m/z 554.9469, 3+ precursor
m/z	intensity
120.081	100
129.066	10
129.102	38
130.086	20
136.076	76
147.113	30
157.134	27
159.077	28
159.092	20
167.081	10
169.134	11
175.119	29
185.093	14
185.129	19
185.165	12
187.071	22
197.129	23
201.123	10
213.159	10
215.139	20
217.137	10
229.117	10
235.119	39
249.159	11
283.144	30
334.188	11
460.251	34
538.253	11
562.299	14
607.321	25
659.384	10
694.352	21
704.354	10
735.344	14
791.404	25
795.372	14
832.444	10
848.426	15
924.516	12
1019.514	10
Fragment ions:
- 175.119: y1 +R
- 460.251: y4 +GVE
- 607.321: y5 +F
- 694.352: y6 +S
- 791.404: y7 +P
- 1019.514: y9 +VE
- 283.144: a2
- 167.081: int PS-H2O
- 185.093: int PS
- 201.123: int VE-CO
- 229.117: int VE
- 235.119: int PH
- 334.188: int PHV
- 562.299: int PHVVE
- 120.081: Imm-F
- 136.076: Imm-Y
Best match: FYPHVVEPSFGVER
Estimated probability: 0.90
Modifications: none; Theoretical neutral mass: 1661.8202 Da; Mass error: -0.8 ppm; Cleavages seen: 6 of 13; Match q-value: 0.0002; Precursor neutral mass: 1661.819 Da

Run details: Sample details: organism: Metallosphaera javensis and Candidatus Micrarchaeota ARM-1; material: whole cells; treatment: co-culture with symbiont ARM-1. Proteins were subjected to digestion with trypsin. Fragment spectra were generated by HCD and measured on Orbitrap Exploris 480.